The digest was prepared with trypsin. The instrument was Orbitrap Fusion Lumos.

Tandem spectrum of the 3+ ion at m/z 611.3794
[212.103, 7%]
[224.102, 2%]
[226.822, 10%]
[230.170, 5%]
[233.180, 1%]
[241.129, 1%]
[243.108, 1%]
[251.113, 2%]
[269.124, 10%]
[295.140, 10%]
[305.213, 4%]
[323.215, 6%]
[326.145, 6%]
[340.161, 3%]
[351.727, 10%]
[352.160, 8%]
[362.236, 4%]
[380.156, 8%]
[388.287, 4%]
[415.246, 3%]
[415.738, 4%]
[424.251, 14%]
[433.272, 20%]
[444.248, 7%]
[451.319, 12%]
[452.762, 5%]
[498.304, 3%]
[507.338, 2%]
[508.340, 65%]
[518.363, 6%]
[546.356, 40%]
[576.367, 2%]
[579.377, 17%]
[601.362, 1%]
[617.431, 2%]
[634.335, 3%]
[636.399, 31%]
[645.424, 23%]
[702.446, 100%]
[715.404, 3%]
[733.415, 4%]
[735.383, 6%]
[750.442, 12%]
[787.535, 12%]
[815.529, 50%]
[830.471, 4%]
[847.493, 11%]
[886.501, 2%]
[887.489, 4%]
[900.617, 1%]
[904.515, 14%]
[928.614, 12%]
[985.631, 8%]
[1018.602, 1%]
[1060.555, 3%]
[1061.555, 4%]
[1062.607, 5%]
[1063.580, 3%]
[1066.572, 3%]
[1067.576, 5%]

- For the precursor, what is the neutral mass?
  Multiplying (m/z − 1.00728) by 3 gives a neutral mass of 1831.116 Da.

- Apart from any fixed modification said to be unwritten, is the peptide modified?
  The answer is yes: a TMTpro tag on the N-terminus and a TMTpro tag on K14.

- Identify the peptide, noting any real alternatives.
  (tmtpro)-GAIVGIIGPNGAGK(tmtpro)
Chance of being right: 0.99

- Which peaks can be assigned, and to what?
  * 451.319 = y1
* 508.340 = y2
* 579.377 = y3
* 636.399 = y4
* 750.442 = y5
* 847.493 = y6
* 424.251 = y6 2+
* 904.515 = y7
* 452.762 = y7 2+
* 362.236 = b1
* 433.272 = b2
* 546.356 = b3
* 645.424 = b4
* 702.446 = b5
* 815.529 = b6
* 928.614 = b7
* 985.631 = b8
* 733.415 = y5-NH3
* 830.471 = y6-NH3
* 415.738 = y6-NH3 2+
* 887.489 = y7-NH3
* 444.248 = y7-NH3 2+
* 518.363 = a3
* 617.431 = a4
* 787.535 = a6
* 900.617 = a7
* 212.103 = int(PN)
* 243.108 = int(NGA)
* 269.124 = int(GPN)
* 326.145 = int(GPNG)
* 340.161 = int(PNGA)
* 305.213 = tag ion

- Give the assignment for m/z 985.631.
  You are looking at b8 at m/z 985.631, which corresponds to the first 8 residues (GAIVGIIG), charge 1+.

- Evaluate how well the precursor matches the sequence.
  Calc. m/z 611.3798, error -0.7 ppm.